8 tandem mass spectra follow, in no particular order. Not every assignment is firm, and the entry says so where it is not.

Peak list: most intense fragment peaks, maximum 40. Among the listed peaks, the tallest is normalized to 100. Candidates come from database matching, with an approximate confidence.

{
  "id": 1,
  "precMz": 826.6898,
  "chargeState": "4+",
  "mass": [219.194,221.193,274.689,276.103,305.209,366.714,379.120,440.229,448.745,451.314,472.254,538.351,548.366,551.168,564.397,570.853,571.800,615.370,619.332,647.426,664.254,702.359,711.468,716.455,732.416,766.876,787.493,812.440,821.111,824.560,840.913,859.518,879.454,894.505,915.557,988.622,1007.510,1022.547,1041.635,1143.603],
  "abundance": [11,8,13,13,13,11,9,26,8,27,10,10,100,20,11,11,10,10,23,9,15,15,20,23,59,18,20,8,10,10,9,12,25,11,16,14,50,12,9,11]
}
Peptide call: (itraq8)-VEQVVLSVALSN(deam)GAEFVNPESYQSK(itraq8) (prob. 50%) or (itraq8)-VEQVVLSVALSNGAEFVN(deam)PESYQSK(itraq8) (prob. 5%) or something unlisted (prob. 45%)
Precursor neutral mass: 3302.730 Da
Identified fragments, taking the likeliest candidate:
y1 451.31
y2 538.35
y7++ 571.80
b5 859.52
y4-NH3 812.44
b7-H2O 1041.64

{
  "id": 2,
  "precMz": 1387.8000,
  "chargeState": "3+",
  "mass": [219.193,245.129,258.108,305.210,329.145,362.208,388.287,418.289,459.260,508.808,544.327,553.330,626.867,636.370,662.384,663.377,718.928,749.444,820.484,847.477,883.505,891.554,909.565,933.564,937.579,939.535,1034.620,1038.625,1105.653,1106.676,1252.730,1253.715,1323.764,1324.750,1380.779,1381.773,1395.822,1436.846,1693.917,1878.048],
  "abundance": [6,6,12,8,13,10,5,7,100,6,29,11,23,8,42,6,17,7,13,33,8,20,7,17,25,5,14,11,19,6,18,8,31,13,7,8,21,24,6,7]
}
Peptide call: (itraq8)-LAM(ox)IAITAFAIQEAIVGTSVVDQTPFLFK(itraq8)PPFV picked at isotope +2 (prob. 95%)
Intensity explained: 62%
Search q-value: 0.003
From protein: Protein fucoxanthin chlorophyll a/c protein (Lhcr10, B7GCV9)
Species: Phaeodactylum tricornutum
Precursor neutral mass: 4160.378 Da (M+2 peak)
Identified fragments:
y3 362.21
y4 459.26
y5 891.55
y6 1038.63
y9 1395.82
b1 418.29
b3 636.37
b4 749.44
b5 820.48
b6 933.56
b7 1034.62
b8 1105.65
b9 1252.73
b10 1323.76
b11 1436.85
b13 1693.92
b15 1878.05
int(PF) 245.13
int(QE) 258.11
int(QEA) 329.15
int(PFLFK(itraq8)) 937.58
whole tag 305.21

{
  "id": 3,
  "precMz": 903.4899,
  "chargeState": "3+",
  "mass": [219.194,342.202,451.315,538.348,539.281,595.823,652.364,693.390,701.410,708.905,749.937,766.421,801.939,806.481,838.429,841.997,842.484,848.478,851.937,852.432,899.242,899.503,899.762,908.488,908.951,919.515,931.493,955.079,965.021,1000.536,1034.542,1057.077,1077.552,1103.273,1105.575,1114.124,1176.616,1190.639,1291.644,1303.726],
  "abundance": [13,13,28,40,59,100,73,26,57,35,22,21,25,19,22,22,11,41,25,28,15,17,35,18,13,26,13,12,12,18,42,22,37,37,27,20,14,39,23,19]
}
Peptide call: (itraq8)-M(ox)GSIEPAAILLDAADAFYSK(itraq8) picked at isotope +1 (prob. 98%)
Intensity explained: 38%
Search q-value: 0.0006
From protein: Uncharacterized protein (PHATRDRAFT_47275, B7G3T9)
Species: Phaeodactylum tricornutum
Precursor neutral mass: 2707.448 Da (M+1 peak)
Identified fragments:
y1 451.32
y2 538.35
y3 701.41
y4 848.48
y5 919.52
y6 1034.54
y7 1105.58
y8 1176.62
y9 1291.64
b5 838.43
b8 1077.55
b9 1190.64
b10 1303.73
y3-H2O++ 342.20

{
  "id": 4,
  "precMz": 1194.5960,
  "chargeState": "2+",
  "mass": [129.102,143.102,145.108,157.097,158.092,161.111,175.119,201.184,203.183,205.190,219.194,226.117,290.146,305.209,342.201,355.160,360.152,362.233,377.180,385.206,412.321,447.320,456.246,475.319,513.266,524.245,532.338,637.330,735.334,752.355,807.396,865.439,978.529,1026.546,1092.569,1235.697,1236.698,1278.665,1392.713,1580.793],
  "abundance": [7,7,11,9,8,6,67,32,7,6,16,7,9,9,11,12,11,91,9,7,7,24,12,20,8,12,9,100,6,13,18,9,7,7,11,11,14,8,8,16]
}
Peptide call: (itraq8)-GIGC(cam)DSTNSVNLLDLFSN(deam)R picked at isotope +1 (prob. 70%) or something unlisted (prob. 30%)
Precursor neutral mass: 2387.177 Da (M+1 peak)
Identified fragments:
y1 175.12
y2 290.15
y3 377.18
y4 524.25
y5 637.33
y6 752.36
y7 865.44
y8 978.53
y9 1092.57
y11 1278.67
y12 1392.71
y14 1580.79
b1 362.23
b2 475.32
b3 532.34
b5 807.40
y1-NH3 158.09
y3-NH3 360.15
y6-NH3 735.33
a2 447.32
int(LLD) 342.20
int(NLLD) 456.25

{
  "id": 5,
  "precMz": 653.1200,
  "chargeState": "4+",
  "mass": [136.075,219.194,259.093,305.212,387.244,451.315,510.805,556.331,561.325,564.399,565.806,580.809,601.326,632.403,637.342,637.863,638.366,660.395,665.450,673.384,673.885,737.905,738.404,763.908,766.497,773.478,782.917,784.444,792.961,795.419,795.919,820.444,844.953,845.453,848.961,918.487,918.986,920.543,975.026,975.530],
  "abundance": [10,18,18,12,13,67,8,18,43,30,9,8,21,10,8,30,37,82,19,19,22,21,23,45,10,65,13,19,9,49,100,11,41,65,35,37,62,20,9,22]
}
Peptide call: (itraq8)-AAGGVLFVDEAYTLLPSTARPR picked at isotope +1 (prob. 90%)
Intensity explained: 70%
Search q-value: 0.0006
From protein: AAA+ ATPase domain-containing protein (PTTT1_LOCUS62, A0A8J9X0E9)
Species: Phaeodactylum tricornutum
Precursor neutral mass: 2608.451 Da (M+1 peak)
Identified fragments:
y7 784.44
y10++ 556.33
y11++ 637.86
y12++ 673.38
y13++ 737.91
y14++ 795.42
y15++ 844.95
y16++ 918.49
y17++ 975.03
b4 561.33
b5 660.40
b6 773.48
b7 920.54
a5 632.40
imm Y 136.08
whole tag 305.21
y11++ M+1 638.37
y12++ M+1 673.89
y13++ M+1 738.40
y14++ M+1 795.92
y15++ M+1 845.45
y16++ M+1 918.99
y17++ M+1 975.53

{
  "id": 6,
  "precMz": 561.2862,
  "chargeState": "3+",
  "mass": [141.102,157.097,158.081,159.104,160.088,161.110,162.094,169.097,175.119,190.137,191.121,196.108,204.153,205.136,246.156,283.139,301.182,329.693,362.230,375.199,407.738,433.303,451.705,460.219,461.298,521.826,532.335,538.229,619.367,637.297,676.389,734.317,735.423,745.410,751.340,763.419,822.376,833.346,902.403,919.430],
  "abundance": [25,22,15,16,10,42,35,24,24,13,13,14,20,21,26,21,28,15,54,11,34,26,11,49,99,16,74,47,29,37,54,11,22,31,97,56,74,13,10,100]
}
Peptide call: (itraq8)-GVASGSPANVM(diox)EAR (prob. 90%)
Intensity explained: 74%
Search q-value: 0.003
Precursor neutral mass: 1680.837 Da
Identified fragments:
y1 175.12
y2 246.16
y3 375.20
y4 538.23
y5 637.30
y6 751.34
y7 822.38
y8 919.43
y8++ 460.22
b1 362.23
b2 461.30
b3 532.34
b4 619.37
b5 676.39
b6 763.42
y6-NH3 734.32
y8-NH3 902.40
y8-NH3++ 451.71
b6-H2O 745.41
a2 433.30
int(PA-CO) 141.10
int(PA) 169.10
int(PAN) 283.14

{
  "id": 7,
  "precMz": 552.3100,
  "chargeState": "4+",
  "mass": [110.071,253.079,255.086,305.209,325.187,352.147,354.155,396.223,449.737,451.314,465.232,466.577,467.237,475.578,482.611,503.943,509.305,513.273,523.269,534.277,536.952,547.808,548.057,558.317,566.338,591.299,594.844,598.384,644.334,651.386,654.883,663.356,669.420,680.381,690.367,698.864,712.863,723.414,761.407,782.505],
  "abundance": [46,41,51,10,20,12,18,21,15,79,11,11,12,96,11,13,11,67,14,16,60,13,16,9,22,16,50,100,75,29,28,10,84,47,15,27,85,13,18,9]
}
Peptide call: (itraq8)-NN(deam)GVAHFLEHLAFK(itraq8) (prob. 85%) or (itraq8)-N(deam)NGVAHFLEHLAFK(itraq8) (prob. 15%)
The fragments leave the site open.
Intensity explained: 69%
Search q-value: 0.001
From protein: Mitochondrial processing peptidase (PTTT1_LOCUS9758, A0A8J9S0U3)
Species: Phaeodactylum tricornutum
Precursor neutral mass: 2205.211 Da
Identified fragments, taking the likeliest candidate:
y1 451.31
y2 598.38
y3 669.42
y4 782.51
y8++ 654.88
y9++ 723.41
y9+++ 482.61
y12+++ 558.32
b2 534.28
b3 591.30
b4 690.37
b5 761.41
b6++ 449.74
b7++ 523.27
b9++ 644.33
b10++ 712.86
b10+++ 475.58
b11+++ 513.27
b12+++ 536.95
prec-H2O++++ 547.81
prec-NH3++++ 548.06
imm H 110.07
whole tag 305.21

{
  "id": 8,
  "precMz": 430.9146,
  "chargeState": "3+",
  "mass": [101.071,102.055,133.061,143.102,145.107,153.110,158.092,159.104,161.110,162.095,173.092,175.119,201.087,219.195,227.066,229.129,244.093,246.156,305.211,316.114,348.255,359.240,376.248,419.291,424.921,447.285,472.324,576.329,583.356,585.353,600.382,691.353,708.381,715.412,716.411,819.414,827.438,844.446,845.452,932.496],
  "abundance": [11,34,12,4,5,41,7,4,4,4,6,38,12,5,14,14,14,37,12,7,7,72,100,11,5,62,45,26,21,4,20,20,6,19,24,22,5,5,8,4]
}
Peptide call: (itraq8)-AAQ(deam)DQLLAR (prob. 99%)
Intensity explained: 77%
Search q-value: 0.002
From protein: Fructose-bisphosphate aldolase (PTTT1_LOCUS32961, A0A8J9TRB0)
Species: Phaeodactylum tricornutum
Precursor neutral mass: 1289.722 Da
Identified fragments:
y1 175.12
y2 246.16
y3 359.24
y4 472.32
y5 600.38
y6 715.41
y7 844.45
b1 376.25
b2 447.29
b3 576.33
b4 691.35
b5 819.41
b6 932.50
y1-NH3 158.09
y2-NH3 229.13
y5-NH3 583.36
a1 348.26
a2 419.29
int(AQ(deam)-CO) 173.09
int(AQ(deam)) 201.09
int(DQ) 244.09
int(AQ(deam)D) 316.11
imm Q 101.07
whole tag 305.21

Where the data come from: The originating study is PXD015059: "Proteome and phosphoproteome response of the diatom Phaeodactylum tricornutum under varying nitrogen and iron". The sample comes from Phaeodactylum tricornutum. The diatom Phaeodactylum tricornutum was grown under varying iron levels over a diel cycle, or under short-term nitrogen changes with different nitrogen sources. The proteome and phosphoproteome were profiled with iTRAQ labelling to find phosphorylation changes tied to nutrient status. Cleaved with trypsin. The measurements were made on LTQ Orbitrap Velos.